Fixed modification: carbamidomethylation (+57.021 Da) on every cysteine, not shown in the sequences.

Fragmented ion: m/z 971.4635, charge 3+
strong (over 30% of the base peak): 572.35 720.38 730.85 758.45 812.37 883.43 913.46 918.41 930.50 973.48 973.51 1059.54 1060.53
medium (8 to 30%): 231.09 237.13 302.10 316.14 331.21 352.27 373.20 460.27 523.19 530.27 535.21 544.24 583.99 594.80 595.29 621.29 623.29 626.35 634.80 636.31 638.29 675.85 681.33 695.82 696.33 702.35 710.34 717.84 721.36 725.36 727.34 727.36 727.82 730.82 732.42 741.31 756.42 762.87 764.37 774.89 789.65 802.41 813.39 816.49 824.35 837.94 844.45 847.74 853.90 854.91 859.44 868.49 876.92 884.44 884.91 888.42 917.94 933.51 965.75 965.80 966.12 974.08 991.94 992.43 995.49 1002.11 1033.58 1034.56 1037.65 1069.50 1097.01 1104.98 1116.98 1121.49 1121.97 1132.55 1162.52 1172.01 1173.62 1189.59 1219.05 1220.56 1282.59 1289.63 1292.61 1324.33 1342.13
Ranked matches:
* HVGPETVYPFDFAYTEEN(deam)GSVLQVGR | very likely, 90%
Mods: deamidation on N18 | Molecular formula: C132H190N32O43 | Explained intensity: 45% | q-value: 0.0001 | Protein match: N-sulphoglucosamine sulphohydrolase (SGSH, P51688) | Measured neutral mass: 2911.369 Da
Marked peaks: {"237.13": "b2", "302.10": "int. EN(deam)G", "331.21": "y3", "373.20": "b4-H2O", "530.27": "y10++", "572.35": "y5", "594.80": "y11++", "595.29": "y11++ 13C", "621.29": "b6", "636.31": "y12-H2O++", "702.35": "b7-H2O", "717.84": "y13-H2O++", "720.38": "b7", "730.85": "b13++", "758.45": "y7", "812.37": "b14++", "853.90": "b15-H2O++", "883.43": "b8", "884.91": "y16-NH3++", "913.46": "y9-NH3", "918.41": "b16-H2O++", "930.50": "y9", "965.80": "precursor-NH3+++", "991.94": "b17++", "1059.54": "y10", "1097.01": "y19++", "1121.49": "b20++", "1162.52": "b21-NH3++", "1219.05": "b22-NH3++", "1282.59": "b23-H2O++", "1289.63": "y12"}

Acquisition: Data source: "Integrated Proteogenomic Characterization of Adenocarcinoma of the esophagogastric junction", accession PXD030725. Sample species: Homo sapiens. Recorded for this sample: material: esophagogastric junction tissue. The protease used was trypsin. Instrument of acquisition: autoflex.